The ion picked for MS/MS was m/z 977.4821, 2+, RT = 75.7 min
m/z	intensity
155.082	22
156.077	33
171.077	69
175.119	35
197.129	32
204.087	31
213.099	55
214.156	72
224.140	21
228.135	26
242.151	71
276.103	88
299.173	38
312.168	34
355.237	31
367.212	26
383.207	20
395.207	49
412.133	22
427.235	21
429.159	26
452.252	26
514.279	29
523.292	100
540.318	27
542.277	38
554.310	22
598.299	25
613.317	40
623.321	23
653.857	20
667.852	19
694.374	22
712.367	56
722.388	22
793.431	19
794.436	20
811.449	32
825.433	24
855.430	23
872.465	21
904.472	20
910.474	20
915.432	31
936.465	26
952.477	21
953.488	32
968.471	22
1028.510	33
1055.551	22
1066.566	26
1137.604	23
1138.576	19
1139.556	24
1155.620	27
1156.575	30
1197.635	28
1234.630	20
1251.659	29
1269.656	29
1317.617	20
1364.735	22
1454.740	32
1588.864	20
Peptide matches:
1) GTVHFAVVITDGHVTGSPC[Carbamidomethyl] (80%)
What each peak is:
- 276.103: y2+
- 395.207: b4+
- 542.277: b5+
- 613.317: b6+
- 811.449: b8+
- 1197.635: b12+
- 667.852: b13++
- 694.374: b7-H2O+
- 367.212: a4+
- 514.279: a5+
- 968.471: precursor-H2O++

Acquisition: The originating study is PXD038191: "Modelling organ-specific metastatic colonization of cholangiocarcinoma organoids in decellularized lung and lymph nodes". The specimen is from Homo sapiens. The digest was prepared with trypsin. Which instrument and fragmentation? Orbitrap Fusion Lumos and HCD.